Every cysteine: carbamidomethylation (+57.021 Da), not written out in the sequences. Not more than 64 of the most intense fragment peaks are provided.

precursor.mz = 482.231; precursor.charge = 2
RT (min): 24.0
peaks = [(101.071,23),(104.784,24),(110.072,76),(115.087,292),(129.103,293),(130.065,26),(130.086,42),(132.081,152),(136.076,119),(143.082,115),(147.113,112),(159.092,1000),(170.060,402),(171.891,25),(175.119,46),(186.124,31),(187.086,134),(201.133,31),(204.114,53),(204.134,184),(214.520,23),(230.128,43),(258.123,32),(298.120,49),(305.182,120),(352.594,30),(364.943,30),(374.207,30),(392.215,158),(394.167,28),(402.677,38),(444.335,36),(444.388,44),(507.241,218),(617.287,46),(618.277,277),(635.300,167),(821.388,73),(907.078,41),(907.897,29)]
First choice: AAWQDSTGK
Chance of being right: 99%
Modifications: none
Chemical formula: C41H62N12O15
Share of listed intensity explained: 69%
Precursor neutral mass: 962.447 Da
Order not shown by the fragments: none
Annotation:
m/z 147.113: y1
m/z 204.134: y2
m/z 305.182: y3
m/z 392.215: y4
m/z 507.241: y5
m/z 635.300: y6
m/z 143.082: b2
m/z 129.103: y1-18
m/z 130.086: y1-17
m/z 186.124: y2-18
m/z 374.207: y4-18
m/z 617.287: y6-18
m/z 618.277: y6-17
m/z 402.677: y7-17^2
m/z 115.087: a2
m/z 230.128: int(AW-28)
m/z 258.123: int(AW)
m/z 101.071: imm. Q
m/z 159.092: imm. W

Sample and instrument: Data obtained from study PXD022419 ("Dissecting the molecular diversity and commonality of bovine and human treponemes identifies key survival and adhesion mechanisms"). Proteolysis was carried out with trypsin. Instrument for these spectra: Q Exactive.